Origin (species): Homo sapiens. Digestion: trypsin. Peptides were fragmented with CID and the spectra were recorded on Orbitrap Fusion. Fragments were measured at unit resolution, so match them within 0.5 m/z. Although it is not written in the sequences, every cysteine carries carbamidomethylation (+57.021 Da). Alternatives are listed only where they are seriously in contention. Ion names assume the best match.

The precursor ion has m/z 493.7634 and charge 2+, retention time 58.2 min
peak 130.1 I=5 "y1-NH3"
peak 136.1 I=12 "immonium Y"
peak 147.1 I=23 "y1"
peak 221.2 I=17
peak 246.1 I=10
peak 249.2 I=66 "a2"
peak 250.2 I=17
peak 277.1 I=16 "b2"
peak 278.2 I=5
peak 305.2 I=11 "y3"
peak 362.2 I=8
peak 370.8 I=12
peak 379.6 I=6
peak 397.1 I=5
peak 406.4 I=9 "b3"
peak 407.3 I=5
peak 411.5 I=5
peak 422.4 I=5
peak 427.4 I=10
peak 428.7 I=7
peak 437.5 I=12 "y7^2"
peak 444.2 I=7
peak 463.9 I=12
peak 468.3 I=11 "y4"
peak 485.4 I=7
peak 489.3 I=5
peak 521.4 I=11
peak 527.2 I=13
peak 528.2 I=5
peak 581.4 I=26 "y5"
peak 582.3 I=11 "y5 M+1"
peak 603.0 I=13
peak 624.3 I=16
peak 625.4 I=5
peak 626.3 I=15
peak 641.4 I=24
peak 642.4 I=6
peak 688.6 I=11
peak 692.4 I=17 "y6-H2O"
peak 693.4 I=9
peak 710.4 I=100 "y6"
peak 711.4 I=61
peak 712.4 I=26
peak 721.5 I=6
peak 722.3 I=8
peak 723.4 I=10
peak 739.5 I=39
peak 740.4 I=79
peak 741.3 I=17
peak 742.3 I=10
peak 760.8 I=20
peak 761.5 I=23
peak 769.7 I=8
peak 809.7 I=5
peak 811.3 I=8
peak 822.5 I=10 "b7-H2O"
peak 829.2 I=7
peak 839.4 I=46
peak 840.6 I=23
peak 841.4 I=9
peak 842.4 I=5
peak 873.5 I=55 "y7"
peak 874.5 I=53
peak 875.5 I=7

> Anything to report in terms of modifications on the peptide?
No, there is none to report.

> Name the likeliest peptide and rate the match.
{"LYELYTGK": 0.99}

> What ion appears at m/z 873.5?
At m/z 873.5: y7, corresponding to the last 7 residues (YELYTGK), charge 1+.